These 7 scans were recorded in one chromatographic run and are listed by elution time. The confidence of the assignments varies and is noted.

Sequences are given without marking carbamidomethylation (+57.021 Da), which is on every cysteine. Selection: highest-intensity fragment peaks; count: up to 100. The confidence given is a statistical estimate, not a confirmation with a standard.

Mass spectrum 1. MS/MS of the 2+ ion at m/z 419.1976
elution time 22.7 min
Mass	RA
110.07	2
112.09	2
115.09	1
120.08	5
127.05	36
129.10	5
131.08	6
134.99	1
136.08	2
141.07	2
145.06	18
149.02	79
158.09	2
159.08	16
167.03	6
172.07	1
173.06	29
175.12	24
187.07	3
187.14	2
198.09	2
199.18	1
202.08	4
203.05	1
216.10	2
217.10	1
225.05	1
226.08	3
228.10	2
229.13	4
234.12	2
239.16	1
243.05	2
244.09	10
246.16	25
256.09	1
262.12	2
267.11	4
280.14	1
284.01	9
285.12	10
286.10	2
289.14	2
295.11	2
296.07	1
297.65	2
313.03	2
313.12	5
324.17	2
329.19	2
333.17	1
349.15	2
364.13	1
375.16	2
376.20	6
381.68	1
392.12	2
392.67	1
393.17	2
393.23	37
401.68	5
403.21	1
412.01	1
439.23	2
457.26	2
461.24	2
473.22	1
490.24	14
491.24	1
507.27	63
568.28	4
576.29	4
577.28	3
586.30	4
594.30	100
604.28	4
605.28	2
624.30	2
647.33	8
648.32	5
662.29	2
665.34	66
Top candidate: (+43.01)-EASNFAR
P(correct): 0.99
PTMs: carbamylation on the N-terminus | Elemental formula: C34H52N12O13 | Calculated monoisotopic mass: 836.3777 Da | Precursor error: +3.5 ppm | Bonds covered: 6 of 6 | Protein match: Inactive pancreatic lipase-related protein 1 (PNLIPRP1, P54315) | Protein's organism: Homo sapiens
Interpreted peaks: 175.12 is y1 | 246.16 is y2 | 393.23 is y3 | 507.27 is y4 | 594.30 is y5 | 297.65 is y5(2+) | 665.34 is y6 | 173.06 is b1 | 244.09 is b2 | 158.09 is y1-NH3 | 229.13 is y2-NH3 | 376.20 is y3-NH3 | 490.24 is y4-NH3 | 576.29 is y5-H2O | 577.28 is y5-NH3 | 289.14 is y5-NH3(2+) | 647.33 is y6-H2O | 648.32 is y6-NH3 | 324.17 is y6-H2O(2+) | 226.08 is b2-H2O | 313.12 is b3-H2O | 145.06 is a1 | 216.10 is a2 | 131.08 is internal AS-CO | 141.07 is internal AS-H2O | 159.08 is internal AS | 202.08 is internal SN | 234.12 is internal NF-CO | 262.12 is internal NF | 349.15 is internal SNF | 112.09 is Imm-R-NH3 | 120.08 is Imm-F

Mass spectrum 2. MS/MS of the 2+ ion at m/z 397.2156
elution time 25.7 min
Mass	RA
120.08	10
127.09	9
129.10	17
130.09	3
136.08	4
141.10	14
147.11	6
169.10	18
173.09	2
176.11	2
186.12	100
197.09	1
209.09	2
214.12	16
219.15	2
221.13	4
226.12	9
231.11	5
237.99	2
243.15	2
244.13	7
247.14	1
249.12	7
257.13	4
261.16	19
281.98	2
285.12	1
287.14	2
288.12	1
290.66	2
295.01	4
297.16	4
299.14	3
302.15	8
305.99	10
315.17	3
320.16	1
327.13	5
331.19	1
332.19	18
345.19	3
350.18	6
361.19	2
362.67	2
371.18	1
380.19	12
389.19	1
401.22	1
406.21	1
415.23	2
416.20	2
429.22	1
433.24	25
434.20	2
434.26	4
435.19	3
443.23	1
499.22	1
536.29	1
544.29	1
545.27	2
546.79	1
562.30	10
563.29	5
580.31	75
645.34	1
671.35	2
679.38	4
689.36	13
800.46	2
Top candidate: NVFTANK
P(correct): 0.99
PTMs: none | Elemental formula: C35H56N10O11 | Calculated monoisotopic mass: 792.4130 Da | Precursor error: +4.6 ppm | Bonds covered: 6 of 6 | Protein match: Pancreatic triacylglycerol lipase (PNLIP, P16233) | Protein's organism: Homo sapiens
Interpreted peaks: 147.11 is y1 | 261.16 is y2 | 332.19 is y3 | 433.24 is y4 | 580.31 is y5 | 290.66 is y5(2+) | 679.38 is y6 | 214.12 is b2 | 361.19 is b3 | 129.10 is y1-H2O | 130.09 is y1-NH3 | 243.15 is y2-H2O | 244.13 is y2-NH3 | 315.17 is y3-NH3 | 415.23 is y4-H2O | 562.30 is y5-H2O | 331.19 is y6-H2O(2+) | 197.09 is b2-NH3 | 186.12 is a2 | 173.09 is internal TA | 219.15 is internal VF-CO | 221.13 is internal FT-CO | 231.11 is internal FT-H2O | 247.14 is internal VF | 249.12 is internal FT | 287.14 is internal TAN | 302.15 is internal FTA-H2O | 320.16 is internal FTA | 434.20 is internal FTAN | 120.08 is Imm-F

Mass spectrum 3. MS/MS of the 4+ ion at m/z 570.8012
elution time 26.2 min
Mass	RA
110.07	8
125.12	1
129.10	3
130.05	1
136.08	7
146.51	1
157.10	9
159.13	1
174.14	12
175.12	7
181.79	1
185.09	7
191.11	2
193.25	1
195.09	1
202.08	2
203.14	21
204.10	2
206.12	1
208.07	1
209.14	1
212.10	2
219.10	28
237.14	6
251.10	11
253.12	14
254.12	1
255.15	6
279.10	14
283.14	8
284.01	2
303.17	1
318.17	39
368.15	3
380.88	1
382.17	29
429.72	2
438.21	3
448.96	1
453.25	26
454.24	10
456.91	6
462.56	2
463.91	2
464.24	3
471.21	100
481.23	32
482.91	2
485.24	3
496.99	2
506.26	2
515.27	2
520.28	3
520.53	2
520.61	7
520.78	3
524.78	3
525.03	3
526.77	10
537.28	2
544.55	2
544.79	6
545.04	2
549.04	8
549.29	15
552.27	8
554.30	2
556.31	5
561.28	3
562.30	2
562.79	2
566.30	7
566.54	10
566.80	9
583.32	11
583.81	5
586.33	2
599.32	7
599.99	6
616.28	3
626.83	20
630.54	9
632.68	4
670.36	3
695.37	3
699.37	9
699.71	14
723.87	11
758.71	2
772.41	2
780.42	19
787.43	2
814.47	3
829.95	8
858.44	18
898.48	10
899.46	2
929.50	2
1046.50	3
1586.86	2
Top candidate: SPSNVHVIGHSLGAHAAGEAGRR
P(correct): 0.99
PTMs: none | Elemental formula: C95H154N36O30 | Calculated monoisotopic mass: 2279.1632 Da | Precursor error: +5.5 ppm | Bonds covered: 13 of 22 | Protein match: Pancreatic triacylglycerol lipase (PNLIP, P16233) | Protein's organism: Homo sapiens
Interpreted peaks: 175.12 is y1 | 787.43 is y8 | 526.77 is y11(2+) | 583.32 is y12(2+) | 626.83 is y13(2+) | 695.37 is y14(2+) | 463.91 is y14(3+) | 723.87 is y15(2+) | 482.91 is y15(3+) | 780.42 is y16(2+) | 520.61 is y16(3+) | 829.95 is y17(2+) | 898.48 is y18(2+) | 599.32 is y18(3+) | 670.36 is y20(3+) | 699.37 is y21(3+) | 524.78 is y21(4+) | 549.04 is y22(4+) | 185.09 is b2 | 485.24 is b5 | 254.12 is b3-H2O | 506.26 is b10-NH3(2+) | 157.10 is a2 | 566.30 is p-H2O(4+) | 566.54 is p-NH3(4+) | 438.21 is internal SNVH | 110.07 is Imm-H | 464.24 is y14(3+) 13C | 525.03 is y21(4+) 13C | 549.29 is y22(4+) 13C | 566.80 is p-NH3(4+) 13C | 699.71 is y21(3+) 13C

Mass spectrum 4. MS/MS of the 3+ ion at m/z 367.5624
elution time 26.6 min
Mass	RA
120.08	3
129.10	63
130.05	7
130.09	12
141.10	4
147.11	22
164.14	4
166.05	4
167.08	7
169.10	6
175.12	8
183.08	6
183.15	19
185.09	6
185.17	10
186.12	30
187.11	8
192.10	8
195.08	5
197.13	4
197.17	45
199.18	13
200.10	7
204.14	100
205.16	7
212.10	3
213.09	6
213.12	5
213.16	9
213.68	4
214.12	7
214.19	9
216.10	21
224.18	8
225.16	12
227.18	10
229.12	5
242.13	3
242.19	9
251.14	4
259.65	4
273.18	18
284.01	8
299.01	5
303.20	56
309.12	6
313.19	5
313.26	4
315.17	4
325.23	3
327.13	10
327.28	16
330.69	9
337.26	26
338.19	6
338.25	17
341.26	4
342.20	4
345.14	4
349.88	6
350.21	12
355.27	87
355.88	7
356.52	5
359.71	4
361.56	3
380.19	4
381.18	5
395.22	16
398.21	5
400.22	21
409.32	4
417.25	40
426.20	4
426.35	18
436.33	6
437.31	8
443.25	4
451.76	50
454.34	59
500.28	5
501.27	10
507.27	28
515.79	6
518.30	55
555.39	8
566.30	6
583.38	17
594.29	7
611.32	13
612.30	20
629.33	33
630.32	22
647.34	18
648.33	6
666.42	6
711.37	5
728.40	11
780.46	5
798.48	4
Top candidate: KIIVETNVGK
P(correct): 0.99
PTMs: none | Elemental formula: C49H89N13O15 | Calculated monoisotopic mass: 1099.6601 Da | Precursor error: +4.8 ppm | Bonds covered: 8 of 9 | Protein match: Pancreatic triacylglycerol lipase (PNLIP, P16233) | Protein's organism: Homo sapiens
Interpreted peaks: 147.11 is y1 | 204.14 is y2 | 303.20 is y3 | 417.25 is y4 | 518.30 is y5 | 259.65 is y5(2+) | 647.34 is y6 | 242.19 is b2 | 355.27 is b3 | 454.34 is b4 | 583.38 is b5 | 798.48 is b7 | 129.10 is y1-H2O | 130.09 is y1-NH3 | 186.12 is y2-H2O | 187.11 is y2-NH3 | 400.22 is y4-NH3 | 500.28 is y5-H2O | 501.27 is y5-NH3 | 251.14 is y5-NH3(2+) | 629.33 is y6-H2O | 315.17 is y6-H2O(2+) | 728.40 is y7-H2O | 224.18 is b2-H2O | 225.16 is b2-NH3 | 337.26 is b3-H2O | 338.25 is b3-NH3 | 436.33 is b4-H2O | 437.31 is b4-NH3 | 666.42 is b6-H2O | 780.46 is b7-H2O | 214.19 is a2 | 327.28 is a3 | 426.35 is a4 | 555.39 is a5 | 361.56 is p-H2O(3+) | 185.17 is internal IV-CO | 199.18 is internal II-CO | 213.16 is internal IV | 214.12 is internal NV | 216.10 is internal TN | 227.18 is internal II | 229.12 is internal VE | 327.13 is internal ETN-H2O | 342.20 is internal IVE | 345.14 is internal ETN | 443.25 is internal IVET

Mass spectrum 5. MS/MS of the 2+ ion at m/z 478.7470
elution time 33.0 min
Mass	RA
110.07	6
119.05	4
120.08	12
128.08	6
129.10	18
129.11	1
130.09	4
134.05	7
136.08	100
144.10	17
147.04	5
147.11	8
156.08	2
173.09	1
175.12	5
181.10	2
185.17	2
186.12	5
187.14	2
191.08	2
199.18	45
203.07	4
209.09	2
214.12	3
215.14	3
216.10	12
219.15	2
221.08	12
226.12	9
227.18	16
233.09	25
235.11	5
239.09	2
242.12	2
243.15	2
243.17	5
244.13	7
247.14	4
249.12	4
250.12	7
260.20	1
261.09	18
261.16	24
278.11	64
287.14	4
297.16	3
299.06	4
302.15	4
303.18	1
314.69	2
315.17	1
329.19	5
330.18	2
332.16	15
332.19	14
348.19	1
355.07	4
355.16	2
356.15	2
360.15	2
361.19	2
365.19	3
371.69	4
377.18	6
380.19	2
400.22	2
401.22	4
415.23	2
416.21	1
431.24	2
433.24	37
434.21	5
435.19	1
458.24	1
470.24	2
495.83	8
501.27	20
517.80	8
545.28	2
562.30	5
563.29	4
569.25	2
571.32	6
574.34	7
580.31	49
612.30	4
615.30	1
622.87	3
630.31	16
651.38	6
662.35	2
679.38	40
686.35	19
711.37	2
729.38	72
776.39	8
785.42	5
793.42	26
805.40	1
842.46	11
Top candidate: YNVFTANK
P(correct): 0.99
PTMs: none | Elemental formula: C44H65N11O13 | Calculated monoisotopic mass: 955.4763 Da | Precursor error: +3.3 ppm | Bonds covered: 7 of 7 | Protein match: Pancreatic triacylglycerol lipase (PNLIP, P16233) | Protein's organism: Homo sapiens
Interpreted peaks: 147.11 is y1 | 261.16 is y2 | 332.19 is y3 | 433.24 is y4 | 580.31 is y5 | 679.38 is y6 | 793.42 is y7 | 278.11 is b2 | 377.18 is b3 | 129.10 is y1-H2O | 130.09 is y1-NH3 | 243.15 is y2-H2O | 244.13 is y2-NH3 | 315.17 is y3-NH3 | 415.23 is y4-H2O | 416.21 is y4-NH3 | 562.30 is y5-H2O | 662.35 is y6-NH3 | 776.39 is y7-NH3 | 261.09 is b2-NH3 | 360.15 is b3-NH3 | 250.12 is a2 | 470.24 is p-NH3(2+) | 173.09 is internal TA | 186.12 is internal NV-CO | 214.12 is internal NV | 219.15 is internal VF-CO | 247.14 is internal VF | 249.12 is internal FT | 287.14 is internal TAN | 330.18 is internal VFT-H2O | 348.19 is internal VFT | 361.19 is internal NVF | 434.21 is internal FTAN | 120.08 is Imm-F | 136.08 is Imm-Y

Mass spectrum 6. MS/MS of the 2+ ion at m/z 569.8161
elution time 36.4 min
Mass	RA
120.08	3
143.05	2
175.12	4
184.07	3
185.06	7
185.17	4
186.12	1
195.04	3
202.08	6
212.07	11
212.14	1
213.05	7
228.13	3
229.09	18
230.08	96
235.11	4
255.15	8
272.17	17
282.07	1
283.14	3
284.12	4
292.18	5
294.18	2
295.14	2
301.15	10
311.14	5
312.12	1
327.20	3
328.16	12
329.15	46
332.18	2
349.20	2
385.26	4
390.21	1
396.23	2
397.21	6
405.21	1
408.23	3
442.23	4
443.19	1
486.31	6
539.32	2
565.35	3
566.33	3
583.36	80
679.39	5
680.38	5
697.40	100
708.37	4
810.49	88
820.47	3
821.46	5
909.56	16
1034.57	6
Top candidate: N(+0.98)NVINPTLPR
P(correct): 0.65
Next best: NN(+0.98)VINPTLPR, 0.35
The fragments leave the site open.
Protein match: Pancreatic triacylglycerol lipase (PNLIP, P16233) | Protein's organism: Homo sapiens
Interpreted peaks, taking the likeliest candidate: 175.12 is y1 | 272.17 is y2 | 385.26 is y3 | 486.31 is y4 | 583.36 is y5 | 292.18 is y5(2+) | 697.40 is y6 | 349.20 is y6(2+) | 810.49 is y7 | 909.56 is y8 | 230.08 is b2 | 329.15 is b3 | 442.23 is b4 | 255.15 is y2-NH3 | 565.35 is y5-H2O | 566.33 is y5-NH3 | 679.39 is y6-H2O | 680.38 is y6-NH3 | 212.07 is b2-H2O | 213.05 is b2-NH3 | 311.14 is b3-H2O | 312.12 is b3-NH3 | 202.08 is a2 | 301.15 is a3 | 228.13 is internal IN | 327.20 is internal NVI

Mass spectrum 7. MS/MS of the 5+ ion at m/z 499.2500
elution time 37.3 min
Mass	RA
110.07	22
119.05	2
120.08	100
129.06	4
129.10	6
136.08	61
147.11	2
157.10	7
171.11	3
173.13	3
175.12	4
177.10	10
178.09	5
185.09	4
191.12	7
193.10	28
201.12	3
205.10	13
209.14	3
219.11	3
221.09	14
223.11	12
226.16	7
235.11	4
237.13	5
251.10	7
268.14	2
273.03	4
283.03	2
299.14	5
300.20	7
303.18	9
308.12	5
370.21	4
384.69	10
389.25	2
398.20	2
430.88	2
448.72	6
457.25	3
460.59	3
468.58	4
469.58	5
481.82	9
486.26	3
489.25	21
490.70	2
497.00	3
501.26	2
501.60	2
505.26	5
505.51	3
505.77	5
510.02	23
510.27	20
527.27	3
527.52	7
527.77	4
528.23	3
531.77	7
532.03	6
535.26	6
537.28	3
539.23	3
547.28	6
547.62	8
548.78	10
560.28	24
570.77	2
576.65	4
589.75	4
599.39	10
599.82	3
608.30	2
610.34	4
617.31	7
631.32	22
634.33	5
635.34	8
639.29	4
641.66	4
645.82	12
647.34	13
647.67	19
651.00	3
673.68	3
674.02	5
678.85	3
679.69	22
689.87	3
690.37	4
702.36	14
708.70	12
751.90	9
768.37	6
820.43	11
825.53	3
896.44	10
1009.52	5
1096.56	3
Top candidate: FGYSPSN(+0.98)VHVIGHSLGAHAAGEAGR
P(correct): 0.95
PTMs: deamidation on N7 | Elemental formula: C109H162N34O34 | Calculated monoisotopic mass: 2491.1993 Da | Precursor error: +5.7 ppm | Bonds covered: 16 of 24 | Protein match: Pancreatic triacylglycerol lipase (PNLIP, P16233) | Protein's organism: Homo sapiens
Interpreted peaks: 175.12 is y1 | 303.18 is y3 | 489.25 is y5 | 560.28 is y6 | 631.32 is y7 | 768.37 is y8 | 384.69 is y8(2+) | 896.44 is y10 | 448.72 is y10(2+) | 1009.52 is y11 | 505.26 is y11(2+) | 1096.56 is y12 | 548.78 is y12(2+) | 617.31 is y13(2+) | 645.82 is y14(2+) | 430.88 is y14(3+) | 702.36 is y15(2+) | 468.58 is y15(3+) | 751.90 is y16(2+) | 501.60 is y16(3+) | 820.43 is y17(2+) | 547.28 is y17(3+) | 647.67 is y20(3+) | 205.10 is b2 | 608.30 is y13-H2O(2+) | 177.10 is a2 | 157.10 is internal SP-CO | 171.11 is internal IG | 173.13 is internal SL-CO | 185.09 is internal SP | 193.10 is internal GY-CO | 201.12 is internal SL | 209.14 is internal VH-CO | 221.09 is internal GY | 223.11 is internal YS-CO | 237.13 is internal VH | 251.10 is internal YS | 308.12 is internal GYS | 110.07 is Imm-H | 120.08 is Imm-F | 136.08 is Imm-Y | 505.77 is y11(2+) 13C | 547.62 is y17(3+) 13C

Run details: Sample source (organism): Homo sapiens. Peptides were fragmented with HCD.